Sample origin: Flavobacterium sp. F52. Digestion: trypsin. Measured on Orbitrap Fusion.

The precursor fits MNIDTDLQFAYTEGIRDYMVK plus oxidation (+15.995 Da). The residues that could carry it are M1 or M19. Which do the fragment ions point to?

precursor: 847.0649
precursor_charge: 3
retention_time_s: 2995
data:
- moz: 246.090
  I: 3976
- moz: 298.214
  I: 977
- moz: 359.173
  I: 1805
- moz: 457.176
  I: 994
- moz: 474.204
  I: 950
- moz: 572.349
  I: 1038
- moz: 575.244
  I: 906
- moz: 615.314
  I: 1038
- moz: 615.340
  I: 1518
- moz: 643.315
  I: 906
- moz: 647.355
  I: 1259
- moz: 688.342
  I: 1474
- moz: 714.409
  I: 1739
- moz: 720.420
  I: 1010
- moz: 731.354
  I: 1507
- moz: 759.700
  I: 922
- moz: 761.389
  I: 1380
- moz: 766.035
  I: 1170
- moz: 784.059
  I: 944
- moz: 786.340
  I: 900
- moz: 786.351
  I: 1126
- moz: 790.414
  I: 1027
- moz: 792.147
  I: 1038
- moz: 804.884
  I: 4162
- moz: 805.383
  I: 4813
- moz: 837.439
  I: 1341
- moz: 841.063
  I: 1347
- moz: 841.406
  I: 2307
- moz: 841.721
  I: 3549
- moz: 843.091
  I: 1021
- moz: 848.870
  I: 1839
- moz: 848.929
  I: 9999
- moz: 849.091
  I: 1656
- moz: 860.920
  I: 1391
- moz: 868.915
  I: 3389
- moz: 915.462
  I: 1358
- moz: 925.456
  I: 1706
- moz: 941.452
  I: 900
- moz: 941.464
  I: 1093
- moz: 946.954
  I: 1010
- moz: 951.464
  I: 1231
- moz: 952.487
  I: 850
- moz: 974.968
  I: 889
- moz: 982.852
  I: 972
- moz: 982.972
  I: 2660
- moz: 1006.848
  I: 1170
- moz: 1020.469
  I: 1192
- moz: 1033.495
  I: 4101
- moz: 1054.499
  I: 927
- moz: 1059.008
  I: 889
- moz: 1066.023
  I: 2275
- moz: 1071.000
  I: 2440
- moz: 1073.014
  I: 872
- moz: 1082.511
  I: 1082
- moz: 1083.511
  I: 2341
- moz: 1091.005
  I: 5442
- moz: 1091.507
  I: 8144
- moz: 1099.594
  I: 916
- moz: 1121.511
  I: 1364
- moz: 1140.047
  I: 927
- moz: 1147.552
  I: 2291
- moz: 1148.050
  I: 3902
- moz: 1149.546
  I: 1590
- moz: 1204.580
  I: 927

Placement on M19 fits y_13^2 at 804.884, y_17^2 at 1033.495 and y_18^2 at 1091.005; placement on M1 does not. The modification is located at M19, i.e. MNIDTDLQFAYTEGIRDYM(+15.99)VK.

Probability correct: 99%
What each peak is:
ion	m/z
y_12^2	731.354
y_13^2	804.884
y_14^2	868.915
y_15^2	925.456
y_16^2	982.972
y_17^2	1033.495
y_18^2	1091.005
y_19^2	1147.552
y_20^2	1204.580
b_2	246.090
b_3	359.173
b_4	474.204
b_5	575.244
y_18-CH4SO^2	1059.008
y_18-NH3^2	1082.511
b_4-NH3	457.176
b_7-NH3	786.340
precursor-H2O^3	841.063
y_13^2 13C	805.383
y_18^2 13C	1091.507
y_19^2 13C	1148.050